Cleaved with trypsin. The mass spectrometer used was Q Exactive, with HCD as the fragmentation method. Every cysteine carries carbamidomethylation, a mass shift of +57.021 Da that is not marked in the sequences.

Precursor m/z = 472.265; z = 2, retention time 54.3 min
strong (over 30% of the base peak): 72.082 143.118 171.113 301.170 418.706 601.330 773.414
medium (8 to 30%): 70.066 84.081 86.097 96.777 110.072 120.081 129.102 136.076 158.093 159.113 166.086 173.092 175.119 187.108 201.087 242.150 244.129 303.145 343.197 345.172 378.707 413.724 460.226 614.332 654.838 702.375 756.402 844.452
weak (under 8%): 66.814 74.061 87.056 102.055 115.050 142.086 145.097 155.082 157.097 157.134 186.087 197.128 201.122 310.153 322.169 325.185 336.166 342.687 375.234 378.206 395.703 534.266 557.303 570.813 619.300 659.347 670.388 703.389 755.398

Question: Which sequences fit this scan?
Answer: VAATPETVR, 99%

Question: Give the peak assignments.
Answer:
601.330 → y5
72.082 → imm. V
171.113 → b2
143.118 → a2
773.414 → y7
301.170 → y5²⁺
173.092 → internal AT
242.150 → b3
844.452 → y8
702.375 → y6
175.119 → y1
343.197 → b4
158.093 → y1-NH3
70.066 → imm. P
413.724 → y8-H2O²⁺
244.129 → y4-NH3²⁺
755.398 → y7-H2O
378.206 → y7-H2O²⁺
145.097 → internal AT-CO
74.061 → imm. T
102.055 → imm. E
375.234 → y3
155.082 → internal AT-H2O
342.687 → y6-H2O²⁺
201.122 → internal TV
325.185 → b4-H2O

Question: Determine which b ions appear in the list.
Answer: b2, b3 and b4.